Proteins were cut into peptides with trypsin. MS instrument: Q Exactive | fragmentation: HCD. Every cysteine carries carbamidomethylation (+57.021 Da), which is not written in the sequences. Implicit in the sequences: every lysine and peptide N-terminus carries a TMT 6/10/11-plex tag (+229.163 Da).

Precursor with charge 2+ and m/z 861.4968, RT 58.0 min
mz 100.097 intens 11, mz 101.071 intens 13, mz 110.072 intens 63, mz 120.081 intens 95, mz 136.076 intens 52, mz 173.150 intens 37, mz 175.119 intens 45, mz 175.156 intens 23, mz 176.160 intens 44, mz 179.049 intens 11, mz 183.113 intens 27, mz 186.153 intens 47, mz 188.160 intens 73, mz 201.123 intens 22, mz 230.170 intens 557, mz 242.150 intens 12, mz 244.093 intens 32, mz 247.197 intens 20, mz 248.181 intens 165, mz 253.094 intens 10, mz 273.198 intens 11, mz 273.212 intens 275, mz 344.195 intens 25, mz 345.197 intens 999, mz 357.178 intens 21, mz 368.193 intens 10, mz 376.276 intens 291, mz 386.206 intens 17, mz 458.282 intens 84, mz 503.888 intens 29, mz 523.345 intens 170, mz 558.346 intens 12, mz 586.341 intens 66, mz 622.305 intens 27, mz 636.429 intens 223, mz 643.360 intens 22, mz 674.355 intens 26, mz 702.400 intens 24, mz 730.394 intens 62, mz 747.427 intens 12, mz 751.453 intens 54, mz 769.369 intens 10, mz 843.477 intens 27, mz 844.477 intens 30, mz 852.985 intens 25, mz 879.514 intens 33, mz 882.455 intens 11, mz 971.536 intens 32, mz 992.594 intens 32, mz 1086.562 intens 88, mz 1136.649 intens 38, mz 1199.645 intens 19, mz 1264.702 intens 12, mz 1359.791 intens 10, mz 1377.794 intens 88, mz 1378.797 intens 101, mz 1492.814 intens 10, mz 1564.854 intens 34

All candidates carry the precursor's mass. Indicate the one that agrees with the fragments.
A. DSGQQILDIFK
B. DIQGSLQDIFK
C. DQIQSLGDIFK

Answer B: DIQGSLQDIFK.

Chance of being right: 0.99
Fragment matches:
376.276 → y1
523.345 → y2
636.429 → y3
751.453 → y4
879.514 → y5
992.594 → y6
1136.649 → y8
1264.702 → y9
1377.794 → y10
345.197 → b1
458.282 → b2
586.341 → b3
643.360 → b4
730.394 → b5
843.477 → b6
971.536 → b7
1086.562 → b8
1199.645 → b9
1359.791 → y10-H2O
558.346 → a3
702.400 → a5
852.985 → precursor-NH3++
183.113 → int SL-H2O
201.123 → int SL
242.150 → int IQ
244.093 → int QD
357.178 → int LQD
386.206 → int IQGS
101.071 → imm Q
120.081 → imm F
230.170 → intact tag
844.477 → b6 isotope
1378.797 → y10 isotope